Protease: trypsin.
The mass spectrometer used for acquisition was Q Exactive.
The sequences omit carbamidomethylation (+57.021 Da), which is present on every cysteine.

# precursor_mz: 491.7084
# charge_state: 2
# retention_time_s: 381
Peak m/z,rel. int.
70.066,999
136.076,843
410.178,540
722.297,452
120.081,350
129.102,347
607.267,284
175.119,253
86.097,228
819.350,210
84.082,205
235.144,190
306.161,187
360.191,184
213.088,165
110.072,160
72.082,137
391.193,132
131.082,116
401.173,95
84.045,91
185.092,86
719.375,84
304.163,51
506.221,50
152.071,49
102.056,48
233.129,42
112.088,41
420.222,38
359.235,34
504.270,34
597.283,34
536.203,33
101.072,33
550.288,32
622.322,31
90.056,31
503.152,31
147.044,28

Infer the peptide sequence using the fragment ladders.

The precursor m/z of 491.7084 at charge 2+ translates to a neutral mass of 981.402 Da.

y series, read from the C-terminus, beginning at water plus a proton (19.018):
y1 175.119: +156.101 = R
y2 304.163: +129.044 = E
y3 391.193: +87.030 = S
y4 506.221: +115.028 = D
y5 607.267: +101.046 = T
y6 722.297: +115.030 = D
y7 819.350: +97.053 = P
The gap from the last y ion to the whole peptide (MH+) is 163.06, which corresponds to Y

Result: YPDTDSER, 981.404 Da (calculated).

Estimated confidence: 99%
Fragment assignments: 70.07 [Imm-P], 84.05 [Imm-E-H2O], 102.06 [Imm-E], 112.09 [Imm-R-NH3], 136.08 [Imm-Y], 175.12 [y1], 185.09 [PD-CO internal], 213.09 [PD internal], 233.13 [a2], 304.16 [y2], 391.19 [y3], 401.17 [y7-H2O++], 410.18 [y7++], 506.22 [y4], 607.27 [y5], 722.30 [y6], 819.35 [y7]